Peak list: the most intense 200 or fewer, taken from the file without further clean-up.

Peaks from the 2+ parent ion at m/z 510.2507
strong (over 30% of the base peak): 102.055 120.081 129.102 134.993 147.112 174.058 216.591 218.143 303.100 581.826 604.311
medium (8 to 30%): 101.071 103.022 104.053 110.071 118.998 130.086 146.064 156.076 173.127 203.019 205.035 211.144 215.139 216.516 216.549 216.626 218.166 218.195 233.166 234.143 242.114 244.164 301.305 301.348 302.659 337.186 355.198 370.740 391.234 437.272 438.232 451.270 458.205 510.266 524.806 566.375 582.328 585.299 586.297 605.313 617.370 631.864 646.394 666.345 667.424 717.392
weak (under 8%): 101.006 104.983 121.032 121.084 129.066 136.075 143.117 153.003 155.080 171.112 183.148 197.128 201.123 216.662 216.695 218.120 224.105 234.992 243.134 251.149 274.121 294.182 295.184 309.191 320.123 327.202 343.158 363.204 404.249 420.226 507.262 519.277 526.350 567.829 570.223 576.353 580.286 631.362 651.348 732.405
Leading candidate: [Acetyl]-MEIPGSLCK - confident
Formula: C43H74N10O14S2; Explained intensity: 32%; Bonds covered: 6 of 8; Organism: Mus musculus; Residues the ladder does not order: G5-S6, L7-C8
Peak labels: immonium E at 102.055, immonium M at 104.053, y1-H2O at 129.102, y1-NH3 at 130.086, a1 at 146.064, y1 at 147.112, b1 at 174.058, int PGS-H2O at 224.105, int PGS at 242.114, y6^2 at 302.659, b2 at 303.100, int IPGS at 355.198, y3 at 363.204, int PGSLC at 458.205, y5 at 507.262, y6 at 604.311, y6 iso1 at 605.313, y7 at 717.392
Probably co-isolated: VARGAVLPHFNVLFDGLSK [z=4] - b2 at 171.112, y2 at 234.143, y4 at 404.249, y5 at 519.277, y6 at 666.345, b7 at 667.424

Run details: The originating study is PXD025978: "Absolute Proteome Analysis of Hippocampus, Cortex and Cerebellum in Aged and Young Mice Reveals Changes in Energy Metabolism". Organism of origin: Mus musculus. The sample: strain: C57BL/10J; extract: SDS lysate, MED FASP LysC and trypsin digest. Protease used: trypsin. Spectra were acquired by HCD fragmentation; the instrument was Q Exactive HF.